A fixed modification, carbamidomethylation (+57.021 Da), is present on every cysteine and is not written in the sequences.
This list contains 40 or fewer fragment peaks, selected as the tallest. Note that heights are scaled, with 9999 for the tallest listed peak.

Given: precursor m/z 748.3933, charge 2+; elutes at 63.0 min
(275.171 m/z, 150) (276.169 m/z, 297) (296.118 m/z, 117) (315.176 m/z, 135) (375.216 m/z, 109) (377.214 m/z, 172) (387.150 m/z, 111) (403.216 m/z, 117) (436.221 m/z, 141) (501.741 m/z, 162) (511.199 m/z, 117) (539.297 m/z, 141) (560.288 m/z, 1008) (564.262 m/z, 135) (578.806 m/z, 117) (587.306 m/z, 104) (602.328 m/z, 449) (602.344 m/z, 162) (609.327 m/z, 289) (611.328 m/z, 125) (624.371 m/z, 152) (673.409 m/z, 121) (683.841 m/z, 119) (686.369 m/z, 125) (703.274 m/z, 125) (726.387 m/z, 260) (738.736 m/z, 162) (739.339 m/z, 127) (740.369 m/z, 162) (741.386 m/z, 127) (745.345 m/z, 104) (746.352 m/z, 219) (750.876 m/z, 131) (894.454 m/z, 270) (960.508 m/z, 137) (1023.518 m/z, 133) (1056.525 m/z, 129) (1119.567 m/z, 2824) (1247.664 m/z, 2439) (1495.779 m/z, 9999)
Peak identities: 609.327 is y5; 894.454 is y8 +VGE; 1119.567 is y10 +PQ; 560.288 is y10 2+; 1247.664 is y11 +K; 377.214 is b3 +TFK; 602.328 is b5 +PQ; 741.386 is b7-NH3; 1495.779 is precursor
Match: TFKPQVGEAYEVK [85%]
Formula: C69H106N16O21; Monoisotopic mass: 1494.7718 Da; Error: +0.1 ppm; Intensity explained: 80%; Bond coverage: 4 of 12; Protein: Polyribonucleotide nucleotidyltransferase (pnp, A5FJZ1); Neutral mass: 1494.772 Da; Specificity: one end was not made by the enzyme

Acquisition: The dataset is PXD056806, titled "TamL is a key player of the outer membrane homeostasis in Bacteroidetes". This sample is of Flavobacterium johnsoniae origin. Experimental condition: medium: CYE medium. Digestion enzyme: trypsin. Analysis was carried out on timsTOF Pro.